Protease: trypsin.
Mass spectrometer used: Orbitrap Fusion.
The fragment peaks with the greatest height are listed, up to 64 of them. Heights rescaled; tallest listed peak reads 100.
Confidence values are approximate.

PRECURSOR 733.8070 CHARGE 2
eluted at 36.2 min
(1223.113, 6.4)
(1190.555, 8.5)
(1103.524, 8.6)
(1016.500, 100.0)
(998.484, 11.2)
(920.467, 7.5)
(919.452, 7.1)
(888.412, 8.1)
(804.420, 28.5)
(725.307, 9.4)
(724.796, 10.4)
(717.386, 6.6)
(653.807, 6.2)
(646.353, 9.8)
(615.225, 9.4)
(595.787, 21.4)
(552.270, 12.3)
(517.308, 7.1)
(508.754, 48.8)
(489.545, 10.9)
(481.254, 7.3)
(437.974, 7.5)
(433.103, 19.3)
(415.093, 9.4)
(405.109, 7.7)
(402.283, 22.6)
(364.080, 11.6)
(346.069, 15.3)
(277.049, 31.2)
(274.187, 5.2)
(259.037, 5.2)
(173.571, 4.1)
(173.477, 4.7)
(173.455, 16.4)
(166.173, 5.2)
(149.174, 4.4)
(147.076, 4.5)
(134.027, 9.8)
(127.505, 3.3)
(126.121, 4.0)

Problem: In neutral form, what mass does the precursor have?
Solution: A neutral mass of 1465.599 Da follows from (m/z − 1.00728) × 2.

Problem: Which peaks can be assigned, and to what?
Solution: {"y(3)": 402.283, "y(4)": 517.308, "y(5)": 646.353, "y(6)": 717.386, "y(7)": 804.420, "y(8)": 919.452, "y(9)": 1016.500, "y(9)++": 508.754, "y(10)": 1103.524, "y(10)++": 552.270, "y(11)": 1190.555, "y(11)++": 595.787, "b(2)": 277.049, "b(3)": 364.080, "y(9)-H2O": 998.484, "b(2)-H2O": 259.037, "b(3)-H2O": 346.069, "b(4)-H2O": 433.103, "a(1)": 134.027, "precursor-H2O++": 724.796, "int(PDSAED)": 615.225}

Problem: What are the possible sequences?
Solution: C[Carboxymethyl]DSSPDSAEDVRK
Conf.: very strong, 99%
Close rivals: nothing close

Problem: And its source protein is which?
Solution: Alpha-2-HS-glycoprotein (AHSG, P12763, Bos taurus), residues 132 to 144.

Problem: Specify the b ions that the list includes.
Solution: b2 and b3.

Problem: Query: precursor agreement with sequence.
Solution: The deviation from the calculated m/z of 733.8068 is +0.2 ppm.